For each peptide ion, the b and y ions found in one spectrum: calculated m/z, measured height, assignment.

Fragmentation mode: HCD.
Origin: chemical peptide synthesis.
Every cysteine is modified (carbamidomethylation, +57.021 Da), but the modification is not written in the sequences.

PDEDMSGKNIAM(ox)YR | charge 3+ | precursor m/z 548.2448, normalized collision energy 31
175.119 Th, 6 <y1>
213.087 Th, 29 <b2>
338.182 Th, 7 <y2>
342.130 Th, 13 <b3>
456.242 Th, 6 <y7++>
457.157 Th, 25 <b4>
484.753 Th, 6 <y8++>
485.218 Th, 11 <y3>
487.698 Th, 11 <b9++>
528.269 Th, 15 <y9++>
544.240 Th, 4 <b10++>
556.255 Th, 65 <y4>
588.197 Th, 7 <b5>
593.789 Th, 21 <y10++>
651.302 Th, 21 <y11++>
669.339 Th, 30 <y5>
715.824 Th, 41 <y12++>
773.337 Th, 100 <y13++>
783.382 Th, 48 <y6>
860.345 Th, 16 <b8>
911.477 Th, 4 <y7>
968.498 Th, 9 <y8>
974.388 Th, 4 <b9>
1055.530 Th, 8 <y9>

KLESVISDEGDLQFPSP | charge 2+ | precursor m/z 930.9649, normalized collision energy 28
116.071 Th, 21 <y1>
203.103 Th, 15 <y2>
242.186 Th, 1 <b2>
300.155 Th, 100 <y3>
371.229 Th, 3 <b3>
447.224 Th, 31 <y4>
458.261 Th, 2 <b4>
557.329 Th, 9 <b5>
575.282 Th, 1 <y5>
587.285 Th, 4 <b11++>
643.827 Th, 2 <b12++>
670.413 Th, 16 <b6>
707.857 Th, 3 <b13++>
757.445 Th, 4 <b7>
781.391 Th, 5 <b14++>
872.472 Th, 5 <b8>
1001.515 Th, 4 <b9>
1058.536 Th, 2 <b10>
1173.563 Th, 12 <b11>
1191.516 Th, 1 <y11>
1286.647 Th, 7 <b12>
1414.706 Th, 11 <b13>
1561.774 Th, 6 <b14>

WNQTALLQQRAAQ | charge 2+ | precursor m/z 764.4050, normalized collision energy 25
147.076 Th, 18 <y1>
218.114 Th, 12 <y2>
289.151 Th, 6 <y3>
301.130 Th, 29 <b2>
429.188 Th, 29 <b3>
445.252 Th, 24 <y4>
530.236 Th, 12 <b4>
573.310 Th, 41 <y5>
601.273 Th, 12 <b5>
614.344 Th, 29 <y11++>
655.852 Th, 12 <b11++>
671.365 Th, 12 <y12++>
691.370 Th, 29 <b12++>
701.369 Th, 100 <y6>
714.357 Th, 18 <b6>
814.453 Th, 88 <y7>
827.441 Th, 18 <b7>
927.537 Th, 71 <y8>
998.574 Th, 53 <y9>
1099.622 Th, 65 <y10>
1227.680 Th, 35 <y11>
1381.734 Th, 12 <b12>

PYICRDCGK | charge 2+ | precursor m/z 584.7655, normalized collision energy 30
147.113 Th, 16 <y1>
204.134 Th, 11 <y2>
261.123 Th, 62 <b2>
364.165 Th, 46 <y3>
374.207 Th, 3 <b3>
454.707 Th, 20 <y7++>
483.202 Th, 3 <b7++>
536.239 Th, 51 <y8++>
635.293 Th, 5 <y5>
795.324 Th, 54 <y6>
805.366 Th, 35 <b6>
908.408 Th, 100 <y7>
1022.418 Th, 4 <b8>
1071.471 Th, 49 <y8>

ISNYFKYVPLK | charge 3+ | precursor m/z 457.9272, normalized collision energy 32
147.113 Th, 43 <y1>
201.123 Th, 8 <b2>
260.197 Th, 14 <y2>
315.166 Th, 2 <b3>
357.250 Th, 100 <y3>
374.242 Th, 2 <y6++>
447.776 Th, 4 <y7++>
456.318 Th, 16 <y4>
478.230 Th, 1 <b4>
529.308 Th, 17 <y8++>
586.329 Th, 11 <y9++>
619.381 Th, 24 <y5>
629.845 Th, 57 <y10++>
747.476 Th, 23 <y6>
894.545 Th, 29 <y7>
916.456 Th, 3 <b7>
1015.525 Th, 1 <b8>
1057.608 Th, 10 <y8>
1112.578 Th, 5 <b9>

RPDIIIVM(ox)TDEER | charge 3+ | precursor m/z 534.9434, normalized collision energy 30
175.119 Th, 5 <y1>
298.182 Th, 7 <b5++>
304.162 Th, 7 <y2>
354.724 Th, 13 <b6++>
369.188 Th, 9 <b3>
398.661 Th, 9 <y6++>
404.258 Th, 8 <b7++>
433.204 Th, 15 <y3>
448.195 Th, 22 <y7++>
482.272 Th, 41 <b4>
548.231 Th, 23 <y4>
595.356 Th, 100 <b5>
649.279 Th, 65 <y5>
708.440 Th, 99 <b6>
796.314 Th, 51 <y6>
807.509 Th, 29 <b7>
895.383 Th, 27 <y7>
1008.467 Th, 6 <y8>

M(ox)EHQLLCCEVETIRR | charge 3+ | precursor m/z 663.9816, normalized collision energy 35
175.119 Th, 36 <y1>
273.180 Th, 10 <y4++>
277.085 Th, 2 <b2>
387.235 Th, 16 <y6++>
414.144 Th, 9 <b3>
531.772 Th, 4 <y8++>
542.203 Th, 9 <b4>
545.352 Th, 9 <y4>
611.787 Th, 26 <y9++>
655.287 Th, 10 <b5>
668.329 Th, 53 <y10++>
674.394 Th, 6 <y5>
724.871 Th, 85 <y11++>
768.371 Th, 3 <b6>
773.463 Th, 4 <y6>
788.900 Th, 100 <y12++>
857.430 Th, 36 <y13++>
921.951 Th, 3 <y14++>
928.402 Th, 6 <b7>

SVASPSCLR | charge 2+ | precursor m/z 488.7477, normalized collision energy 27
175.119 Th, 5 <y1>
187.108 Th, 53 <b2>
258.145 Th, 19 <b3>
316.663 Th, 31 <y5++>
345.177 Th, 8 <b4>
360.179 Th, 7 <y6++>
395.697 Th, 2 <y7++>
448.234 Th, 2 <y3>
535.266 Th, 5 <y4>
632.318 Th, 65 <y5>
719.350 Th, 35 <y6>
790.388 Th, 100 <y7>

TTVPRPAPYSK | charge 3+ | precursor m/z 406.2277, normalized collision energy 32
147.113 Th, 80 <y1>
199.108 Th, 3 <y3++>
203.103 Th, 27 <b2>
234.145 Th, 42 <y2>
397.208 Th, 6 <y3>
409.730 Th, 2 <y7++>
458.256 Th, 100 <y8++>
494.261 Th, 15 <y4>
507.790 Th, 41 <y9++>
558.314 Th, 13 <y10++>
662.351 Th, 11 <y6>
723.415 Th, 3 <b7>
818.452 Th, 3 <y7>
915.505 Th, 34 <y8>

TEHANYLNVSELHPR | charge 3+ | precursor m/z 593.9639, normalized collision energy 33
175.119 Th, 9 <y1>
205.119 Th, 6 <y3++>
231.098 Th, 2 <b2>
261.661 Th, 6 <y4++>
272.172 Th, 40 <y2>
277.122 Th, 1 <b5++>
358.654 Th, 2 <b6++>
368.156 Th, 12 <b3>
369.698 Th, 10 <y6++>
409.231 Th, 24 <y3>
415.196 Th, 3 <b7++>
419.233 Th, 4 <y7++>
439.194 Th, 7 <b4>
472.217 Th, 4 <b8++>
476.254 Th, 3 <y8++>
521.751 Th, 1 <b9++>
522.315 Th, 32 <y4>
553.237 Th, 18 <b5>
651.357 Th, 32 <y5>
716.300 Th, 54 <b6>
738.389 Th, 100 <y6>
775.397 Th, 5 <y13++>
829.384 Th, 19 <b7>
837.458 Th, 21 <y7>
943.427 Th, 27 <b8>
951.501 Th, 31 <y8>
1042.495 Th, 3 <b9>
1064.585 Th, 3 <y9>